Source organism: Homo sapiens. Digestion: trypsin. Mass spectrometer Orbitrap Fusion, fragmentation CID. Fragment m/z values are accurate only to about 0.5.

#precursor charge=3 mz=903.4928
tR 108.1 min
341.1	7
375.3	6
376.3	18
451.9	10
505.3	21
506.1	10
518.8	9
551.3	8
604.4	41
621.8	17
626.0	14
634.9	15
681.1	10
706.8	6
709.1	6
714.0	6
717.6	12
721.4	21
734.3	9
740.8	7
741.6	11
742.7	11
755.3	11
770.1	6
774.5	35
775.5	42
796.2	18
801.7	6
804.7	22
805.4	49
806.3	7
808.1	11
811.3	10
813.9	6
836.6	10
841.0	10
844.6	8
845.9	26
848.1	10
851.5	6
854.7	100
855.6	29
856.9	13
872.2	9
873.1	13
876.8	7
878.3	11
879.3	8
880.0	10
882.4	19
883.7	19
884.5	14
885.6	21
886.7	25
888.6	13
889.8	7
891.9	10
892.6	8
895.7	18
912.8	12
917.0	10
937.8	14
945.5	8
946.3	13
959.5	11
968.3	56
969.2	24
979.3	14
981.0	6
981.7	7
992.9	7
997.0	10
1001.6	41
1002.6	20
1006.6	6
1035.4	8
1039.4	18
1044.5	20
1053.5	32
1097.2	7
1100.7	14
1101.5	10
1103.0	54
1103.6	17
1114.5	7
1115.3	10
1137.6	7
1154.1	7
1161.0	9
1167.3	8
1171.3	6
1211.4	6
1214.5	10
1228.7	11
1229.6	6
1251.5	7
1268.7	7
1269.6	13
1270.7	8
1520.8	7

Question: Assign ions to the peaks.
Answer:
| m/z | ion |
|---|---|
| 854.7 | b17++ |
| 968.3 | b19++ |
| 1103.0 | b22++ |
| 805.4 | b16++ |
| 604.4 | y3+ |
| 1001.6 | y7+ |
| 774.5 | y5+ |
| 505.3 | y2+ |
| 1002.6 | y7+ isotope |
| 376.3 | y1+ |
| 634.9 | b12++ |
| 626.0 | b12-H2O++ |
| 1100.7 | y8+ |
| 717.6 | y4+ |
| 1228.7 | y10+ |
| 836.6 | y15++ or b6+ |
| 451.9 | y6++ |
| 997.0 | b20++ |
| 506.1 | y2+ isotope |
| 551.3 | b3+ |
| 1167.3 | b23++ |
| 740.8 | b14++ |
| 1268.7 | b12+ |
| 1229.6 | y10+ isotope |

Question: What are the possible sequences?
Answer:
#1 (tmt)-ALHEGVGSGSGSPDGAVVQGLVEK(tmt): high

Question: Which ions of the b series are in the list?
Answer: b3, b12, b14, b16, b17, b19, b20, b22 and b23.